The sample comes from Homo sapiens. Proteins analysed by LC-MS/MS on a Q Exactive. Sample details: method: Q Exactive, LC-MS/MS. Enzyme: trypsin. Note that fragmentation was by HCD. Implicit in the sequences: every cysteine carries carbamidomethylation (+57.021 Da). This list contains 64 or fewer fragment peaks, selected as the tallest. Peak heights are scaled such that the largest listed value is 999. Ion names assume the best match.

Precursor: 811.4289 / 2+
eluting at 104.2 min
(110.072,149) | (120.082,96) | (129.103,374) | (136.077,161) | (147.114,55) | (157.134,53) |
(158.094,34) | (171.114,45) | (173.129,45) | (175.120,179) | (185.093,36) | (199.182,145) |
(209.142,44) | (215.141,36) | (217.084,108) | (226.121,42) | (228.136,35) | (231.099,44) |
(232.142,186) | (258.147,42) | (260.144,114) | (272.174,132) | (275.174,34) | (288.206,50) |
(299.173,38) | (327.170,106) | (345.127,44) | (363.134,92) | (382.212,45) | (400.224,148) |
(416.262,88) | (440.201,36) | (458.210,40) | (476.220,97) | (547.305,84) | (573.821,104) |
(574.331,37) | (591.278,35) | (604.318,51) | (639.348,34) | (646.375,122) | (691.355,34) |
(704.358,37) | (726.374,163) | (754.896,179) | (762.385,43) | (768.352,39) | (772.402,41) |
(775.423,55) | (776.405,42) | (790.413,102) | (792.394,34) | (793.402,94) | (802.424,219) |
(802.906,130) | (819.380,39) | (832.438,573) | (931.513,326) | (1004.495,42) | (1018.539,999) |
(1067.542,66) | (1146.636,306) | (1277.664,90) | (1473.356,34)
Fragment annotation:
  158.094 y1-NH3
  171.114 b2
  175.120 y1
  232.142 y2
  258.147 b3
  260.144 int(MK)
  327.170 b4-H2O
  363.134 int(GSSM)
  416.262 y4
  458.210 b5-H2O
  476.220 b5
  547.305 y5
  573.821 y11++
  604.318 b6
  639.348 y12++
  646.375 y6
  691.355 b7
  726.374 y14++
  754.896 y15++
  772.402 b8-H2O
  775.423 y7
  790.413 b8
  802.424 precursor-H2O++
  802.906 precursor-NH3++
  832.438 y8
  931.513 y9
  1018.539 y10
  1146.636 y11
  1277.664 y12
Sequence: IGSSMKSVGEVMAIGR 99%
Modifications: none | Precursor error: +6.5 ppm | Backbone bonds with an ion: 14 of 15 | Protein: Carbamoyl-phosphate synthase [ammonia], mitochondrial (CPS1, P31327) | Organism: Homo sapiens | Neutral mass: 1620.843 Da | Residues whose order the peaks leave open: A13-I14